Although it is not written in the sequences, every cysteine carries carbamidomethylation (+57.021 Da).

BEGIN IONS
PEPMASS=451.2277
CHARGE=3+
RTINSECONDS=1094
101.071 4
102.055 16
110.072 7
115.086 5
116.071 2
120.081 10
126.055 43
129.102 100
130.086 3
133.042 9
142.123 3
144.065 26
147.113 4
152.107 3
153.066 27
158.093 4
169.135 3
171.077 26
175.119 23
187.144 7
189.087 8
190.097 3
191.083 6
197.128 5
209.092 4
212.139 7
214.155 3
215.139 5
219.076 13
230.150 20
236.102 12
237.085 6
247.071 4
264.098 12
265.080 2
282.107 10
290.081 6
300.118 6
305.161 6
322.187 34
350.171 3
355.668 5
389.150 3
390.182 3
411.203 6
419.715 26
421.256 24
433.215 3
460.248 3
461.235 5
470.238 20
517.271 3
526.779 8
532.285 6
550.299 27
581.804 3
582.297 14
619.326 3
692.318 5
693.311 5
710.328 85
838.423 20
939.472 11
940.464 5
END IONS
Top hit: [Acetyl]-EQLTKCEVFR, probability 99%
Modifications: acetylation on the N-terminus | Chemical formula: C58H94N16O19S | Monoisotopic mass: 1350.6602 Da | Matched intensity: 59% | Bond coverage: 8 of 9 | Protein match: Alpha-lactalbumin (LALBA, P00711) | Protein's organism: Bos taurus | Order not shown by the fragments: E1-Q2
Peak labels: 175.119 y1 +R, 322.187 y2 +F, 421.256 y3 +V, 550.299 y4 +E, 710.328 y5 +C, 355.668 y5++, 838.423 y6 +K, 419.715 y6++, 939.472 y7 +T, 470.238 y7++, 526.779 y8++ +L, 300.118 b2 +[Acetyl]-EQ, 158.093 y1-NH3, 305.161 y2-NH3, 532.285 y4-H2O, 692.318 y5-H2O, 411.203 y6-NH3++, 461.235 y7-H2O++, 581.804 y9-H2O++, 582.297 y9-NH3++, 282.107 b2-H2O, 144.065 a1, 187.144 int. LT-CO, 197.128 int. LT-H2O, 212.139 int. TK-H2O, 215.139 int. LT, 230.150 int. TK, 290.081 int. CE, 389.150 int. CEV, 390.182 int. TKC, 101.071 Q immonium, 102.055 E immonium, 120.081 F immonium, 133.042 C(cam) immonium

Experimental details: Digestion enzyme: trypsin. Spectrometer: Orbitrap Exploris 480.